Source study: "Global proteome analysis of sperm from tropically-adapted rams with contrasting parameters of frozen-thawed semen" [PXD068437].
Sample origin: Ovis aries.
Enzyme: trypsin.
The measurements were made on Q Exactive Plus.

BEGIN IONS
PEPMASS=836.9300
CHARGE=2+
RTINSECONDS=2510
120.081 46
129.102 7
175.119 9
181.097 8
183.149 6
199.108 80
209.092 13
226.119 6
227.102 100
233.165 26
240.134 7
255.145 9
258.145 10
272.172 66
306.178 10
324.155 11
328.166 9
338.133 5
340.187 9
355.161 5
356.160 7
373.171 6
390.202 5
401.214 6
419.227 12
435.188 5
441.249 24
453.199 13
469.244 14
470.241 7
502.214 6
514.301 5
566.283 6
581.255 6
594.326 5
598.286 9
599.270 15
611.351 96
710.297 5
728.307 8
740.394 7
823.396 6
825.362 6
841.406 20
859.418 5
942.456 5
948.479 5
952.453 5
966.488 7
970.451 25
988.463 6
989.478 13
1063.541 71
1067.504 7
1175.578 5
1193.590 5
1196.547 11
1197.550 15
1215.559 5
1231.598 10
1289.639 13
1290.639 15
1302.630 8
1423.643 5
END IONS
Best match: SGLLANQSQEVLEER
Est. probability: 90%
PTMs: none
Chemical formula: C69H117N21O27
Calculated monoisotopic mass: 1671.8428 Da
Mass error: +1.6 ppm
Intensity explained: 4%
Bond coverage: 4 of 14
Protein: Spermatosis associated 19 (SPATA19, A0AC11BLH8)
Residues: 84-98
Taxon: Ovis aries
Precursor neutral mass: 1671.845 Da
Stretches of unproven order: S1-L3, N6-E14
Peak labels: y1 (175.119), y10 (1231.598), y11 (1302.630), b3 (258.145), b3-H2O (240.134)